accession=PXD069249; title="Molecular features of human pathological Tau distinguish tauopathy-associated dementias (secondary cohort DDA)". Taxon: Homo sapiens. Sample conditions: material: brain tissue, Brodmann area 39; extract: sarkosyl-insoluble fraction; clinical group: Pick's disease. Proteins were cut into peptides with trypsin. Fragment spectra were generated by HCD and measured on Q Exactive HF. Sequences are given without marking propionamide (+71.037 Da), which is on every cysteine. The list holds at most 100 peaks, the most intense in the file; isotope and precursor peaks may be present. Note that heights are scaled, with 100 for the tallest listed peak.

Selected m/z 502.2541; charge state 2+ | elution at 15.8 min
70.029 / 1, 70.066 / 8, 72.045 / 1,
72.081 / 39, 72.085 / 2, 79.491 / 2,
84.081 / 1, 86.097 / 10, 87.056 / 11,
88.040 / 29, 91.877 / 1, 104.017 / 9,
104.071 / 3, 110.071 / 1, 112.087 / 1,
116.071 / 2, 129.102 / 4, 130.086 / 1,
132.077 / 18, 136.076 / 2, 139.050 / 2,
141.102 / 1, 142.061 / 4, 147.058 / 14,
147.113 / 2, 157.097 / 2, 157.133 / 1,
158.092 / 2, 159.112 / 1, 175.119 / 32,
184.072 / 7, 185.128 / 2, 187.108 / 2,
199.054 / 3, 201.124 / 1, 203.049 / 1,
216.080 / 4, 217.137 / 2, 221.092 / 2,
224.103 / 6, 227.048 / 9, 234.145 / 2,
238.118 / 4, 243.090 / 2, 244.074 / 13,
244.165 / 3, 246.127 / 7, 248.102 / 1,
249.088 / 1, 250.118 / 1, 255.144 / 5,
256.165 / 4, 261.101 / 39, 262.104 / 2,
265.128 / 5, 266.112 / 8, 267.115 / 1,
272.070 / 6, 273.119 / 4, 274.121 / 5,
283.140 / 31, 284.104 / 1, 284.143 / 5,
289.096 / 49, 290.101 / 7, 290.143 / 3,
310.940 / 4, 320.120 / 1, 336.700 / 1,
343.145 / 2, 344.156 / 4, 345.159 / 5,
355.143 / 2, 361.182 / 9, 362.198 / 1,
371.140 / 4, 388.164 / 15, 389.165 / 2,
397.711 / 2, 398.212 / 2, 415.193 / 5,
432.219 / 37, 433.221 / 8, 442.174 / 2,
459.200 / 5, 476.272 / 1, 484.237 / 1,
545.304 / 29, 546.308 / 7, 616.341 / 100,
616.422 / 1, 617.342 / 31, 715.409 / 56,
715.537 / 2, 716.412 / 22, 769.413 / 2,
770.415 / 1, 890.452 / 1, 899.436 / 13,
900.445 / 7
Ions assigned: 72.081 = imm(V), 86.097 = imm(L/I), 87.056 = a_1, 88.040 = imm(D), 112.087 = imm(R-NH3), 157.133 = int AI-CO, 158.092 = y_1-NH3, 175.119 = y_1, 185.128 = int AI, 246.127 = int CV-CO, 256.165 = int AIA, 261.101 = a_2, 262.104 = a_2 iso1, 272.070 = b_2-NH3, 273.119 = y_2-NH3, 274.121 = int CV, 289.096 = b_2, 290.101 = b_2 iso1, 290.143 = y_2, 344.156 = y_3-NH3, 345.159 = int CVA, 361.182 = y_3, 371.140 = b_3-NH3, 388.164 = b_3, 389.165 = b_3 iso1, 415.193 = y_4-NH3, 432.219 = y_4, 433.221 = y_4 iso1, 442.174 = b_4-NH3, 459.200 = b_4, 545.304 = y_5, 546.308 = y_5 iso1, 616.341 = y_6, 617.342 = y_6 iso1, 715.409 = y_7, 716.412 = y_7 iso1
Interpretation: NCVAIAADR (prob. 0.99)
Formula: C40H70N14O14S
Calculated monoisotopic mass: 1002.4917 Da
Intensity explained: 71%
Cleavages seen: 7 of 8
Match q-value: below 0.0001
Species: Homo sapiens
Order taken from the database: N1-C2